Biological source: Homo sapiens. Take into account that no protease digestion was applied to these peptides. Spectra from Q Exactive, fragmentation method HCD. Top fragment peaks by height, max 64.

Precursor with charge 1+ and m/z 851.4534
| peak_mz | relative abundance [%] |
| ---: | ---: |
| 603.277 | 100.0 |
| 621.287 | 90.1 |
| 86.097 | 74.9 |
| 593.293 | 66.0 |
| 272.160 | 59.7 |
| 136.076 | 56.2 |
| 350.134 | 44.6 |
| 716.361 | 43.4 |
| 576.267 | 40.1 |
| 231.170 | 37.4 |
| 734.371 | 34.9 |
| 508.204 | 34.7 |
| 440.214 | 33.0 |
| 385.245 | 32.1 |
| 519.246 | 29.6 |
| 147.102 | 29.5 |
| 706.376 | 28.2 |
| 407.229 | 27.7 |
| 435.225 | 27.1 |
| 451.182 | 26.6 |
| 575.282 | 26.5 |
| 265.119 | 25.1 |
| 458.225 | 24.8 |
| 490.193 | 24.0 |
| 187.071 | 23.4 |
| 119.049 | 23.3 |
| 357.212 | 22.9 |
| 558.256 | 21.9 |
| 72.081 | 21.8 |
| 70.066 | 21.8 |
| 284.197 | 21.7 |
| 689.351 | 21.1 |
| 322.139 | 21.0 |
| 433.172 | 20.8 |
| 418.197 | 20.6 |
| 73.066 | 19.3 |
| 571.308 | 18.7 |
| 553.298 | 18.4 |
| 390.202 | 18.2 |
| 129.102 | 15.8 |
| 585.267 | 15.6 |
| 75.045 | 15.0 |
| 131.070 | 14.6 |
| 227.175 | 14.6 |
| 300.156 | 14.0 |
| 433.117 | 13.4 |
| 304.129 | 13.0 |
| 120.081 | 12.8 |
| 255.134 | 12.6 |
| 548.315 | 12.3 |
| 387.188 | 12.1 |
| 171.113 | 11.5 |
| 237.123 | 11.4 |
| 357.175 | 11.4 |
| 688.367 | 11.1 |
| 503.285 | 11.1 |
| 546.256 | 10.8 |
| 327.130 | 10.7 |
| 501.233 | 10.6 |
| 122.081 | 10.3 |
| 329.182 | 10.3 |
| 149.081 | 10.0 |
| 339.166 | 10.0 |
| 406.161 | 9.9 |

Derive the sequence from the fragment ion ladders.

The precursor's neutral mass is 850.446 Da, given m/z 851.4534 and charge 1+.

b ladder, read from the N-terminal end, beginning with a proton (1.007):
b 187.071: +186.064 = possibly W, or A + D, or E + G
b 350.134: +163.063 = Y
b 451.182: +101.048 = T
b 508.204: +57.022 = G
b 621.287: +113.083 = L/I
b 734.371: +113.084 = L/I
Last b ion to whole peptide (MH+, less water): 99.07 = V

Reading, N- to C-terminus: [186.064 Da]YTGLLV (unresolved stretches are given as masses). I and L are not distinguished.

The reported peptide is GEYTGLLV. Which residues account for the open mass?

The gap of 186.064 is GE, calculated 186.064.
Whole peptide: calculated 850.444 Da, measured 850.446.

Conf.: 99%
Annotated peaks: b6-H2O+ = 603.277, b6+ = 621.287, immonium L/I = 86.097, a6+ = 593.293, internal TGL = 272.160, immonium Y = 136.076, b3+ = 350.134, b7-H2O+ = 716.361, y2+ = 231.170, b7+ = 734.371, b5+ = 508.204, internal TGLL = 385.245, a7+ = 706.376, internal YTGL = 435.225, b4+ = 451.182, b5-H2O+ = 490.193, b2+ = 187.071, immonium V = 72.081, internal GLL = 284.197, a3+ = 322.139, b4-H2O+ = 433.172